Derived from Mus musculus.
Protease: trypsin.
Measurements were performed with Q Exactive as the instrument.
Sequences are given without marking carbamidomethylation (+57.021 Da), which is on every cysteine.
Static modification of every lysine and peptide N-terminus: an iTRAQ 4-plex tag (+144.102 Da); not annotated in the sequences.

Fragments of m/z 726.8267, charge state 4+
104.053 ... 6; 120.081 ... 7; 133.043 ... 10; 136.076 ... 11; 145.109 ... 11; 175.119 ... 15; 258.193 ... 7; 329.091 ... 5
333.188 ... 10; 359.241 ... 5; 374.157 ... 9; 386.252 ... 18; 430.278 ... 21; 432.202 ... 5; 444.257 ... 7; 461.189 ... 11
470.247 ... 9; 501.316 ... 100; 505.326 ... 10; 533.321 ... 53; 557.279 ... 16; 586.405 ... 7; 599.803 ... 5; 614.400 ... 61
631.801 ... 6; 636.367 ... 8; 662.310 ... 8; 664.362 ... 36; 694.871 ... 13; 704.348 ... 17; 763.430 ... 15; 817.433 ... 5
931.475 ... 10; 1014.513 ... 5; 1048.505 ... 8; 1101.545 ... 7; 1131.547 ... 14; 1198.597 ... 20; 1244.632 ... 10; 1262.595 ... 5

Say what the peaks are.
175.119 [y_1 +R]; 333.188 [y_3 +GT]; 470.247 [y_4 +H]; 557.279 [y_5 +S]; 704.348 [y_6 +F]; 817.433 [y_7 +L]; 931.475 [y_8 +N]; 1262.595 [y_11 +PSM(ox)]; 631.801 [y_11 2+]; 258.193 [b_1 +L]; 386.252 [b_2 +Q]; 533.321 [b_3 +F]; 664.362 [b_4 +M]; 763.430 [b_5 +V]; 1014.513 [y_9-CH4SO]; 1101.545 [y_10-CH4SO]; 1198.597 [y_11-CH4SO]; 599.803 [y_11-CH4SO 2+]; 505.326 [a_3]; 636.367 [a_4]; 104.053 [M immonium]; 120.081 [F immonium]; 133.043 [C(cam) immonium]; 145.109 [whole tag]

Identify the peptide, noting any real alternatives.
LQFMVQGCENMCPSM(ox)NLFSHGTR
Confidence: 98%

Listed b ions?
b1, b2, b3, b4 and b5.